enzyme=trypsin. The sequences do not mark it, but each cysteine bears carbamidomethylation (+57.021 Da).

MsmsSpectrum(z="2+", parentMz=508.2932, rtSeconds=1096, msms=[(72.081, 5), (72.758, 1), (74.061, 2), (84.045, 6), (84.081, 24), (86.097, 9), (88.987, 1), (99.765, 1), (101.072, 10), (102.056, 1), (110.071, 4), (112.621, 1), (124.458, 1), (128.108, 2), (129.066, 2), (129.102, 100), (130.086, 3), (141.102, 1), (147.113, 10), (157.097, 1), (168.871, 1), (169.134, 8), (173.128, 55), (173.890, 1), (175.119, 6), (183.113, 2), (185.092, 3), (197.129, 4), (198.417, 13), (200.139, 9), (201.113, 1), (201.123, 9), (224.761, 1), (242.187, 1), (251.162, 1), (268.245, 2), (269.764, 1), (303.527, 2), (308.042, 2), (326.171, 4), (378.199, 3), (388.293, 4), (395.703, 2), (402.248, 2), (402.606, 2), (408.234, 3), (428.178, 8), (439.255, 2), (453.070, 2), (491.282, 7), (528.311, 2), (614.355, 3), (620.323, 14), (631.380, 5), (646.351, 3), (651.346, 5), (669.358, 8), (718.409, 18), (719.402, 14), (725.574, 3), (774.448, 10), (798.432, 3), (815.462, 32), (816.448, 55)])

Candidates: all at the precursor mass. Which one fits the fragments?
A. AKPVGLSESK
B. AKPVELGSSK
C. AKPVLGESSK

Option B: AKPVELGSSK. Matched ions (b and y): 5 for A, 7 for B and 5 for C.

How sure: 98%
Annotated peaks: 72.08 is imm(V), 84.05 is imm(E-H2O), 84.08 is imm(K-NH3), 86.10 is imm(L/I), 102.06 is imm(E), 129.10 is y1-H2O, 130.09 is y1-NH3, 147.11 is y1, 183.11 is b2-NH3, 200.14 is b2, 326.17 is int(PVE), 378.20 is y4, 439.26 is int(PVEL), 491.28 is y5, 620.32 is y6, 719.40 is y7, 798.43 is y8-H2O, 816.45 is y8
Probably mixed in: TVPSQDKLK/2 at m/z 508.29, with 201.12 is b2, 388.29 is y3, 631.38 is y5, 718.41 is y6, 815.46 is y7